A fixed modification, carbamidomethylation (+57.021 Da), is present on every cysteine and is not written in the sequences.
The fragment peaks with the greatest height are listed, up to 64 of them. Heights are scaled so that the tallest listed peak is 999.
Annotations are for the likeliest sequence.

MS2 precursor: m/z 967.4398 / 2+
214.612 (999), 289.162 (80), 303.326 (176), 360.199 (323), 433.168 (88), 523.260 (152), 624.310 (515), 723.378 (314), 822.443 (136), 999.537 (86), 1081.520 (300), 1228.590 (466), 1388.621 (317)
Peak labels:
289.162: y2
360.199: y3
523.260: y4
624.310: y5
723.378: y6
822.443: y7
1081.520: y10
1228.590: y11
1388.621: y12
Proposed sequence: ISGSSNCFDGSVVTYANR (99%)
Modified residues: only the fixed ones; Chemical formula: C80H124N24O30S; Theoretical neutral mass: 1932.8636 Da; Precursor mass error: +0.8 ppm; Intensity explained: 66%; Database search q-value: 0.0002; Source protein: Competence/damage-inducible domain protein (NAMH_0694, B9L8Z7); Residues: 211-228

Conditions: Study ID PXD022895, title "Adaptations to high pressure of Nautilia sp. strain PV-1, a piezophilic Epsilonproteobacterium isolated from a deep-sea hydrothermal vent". Material from Nautilia sp. PV-1 was analysed. The study examines how hydrostatic pressure affects protein expression in a piezophilic, thermophilic, chemolithoautotrophic deep-sea vent bacterium. Cells were grown in a high-pressure continuous culture at high pressure (20 MPa) and low pressure, and in low-pressure batch culture, and compared by label-free spectral-counting proteomics with two biological and two technical replicates. Recorded for this sample: strain: PV-1; material: cells; genome: NZ_CP026530. The sample was digested using trypsin. The instrument in this experiment was Q Exactive HF.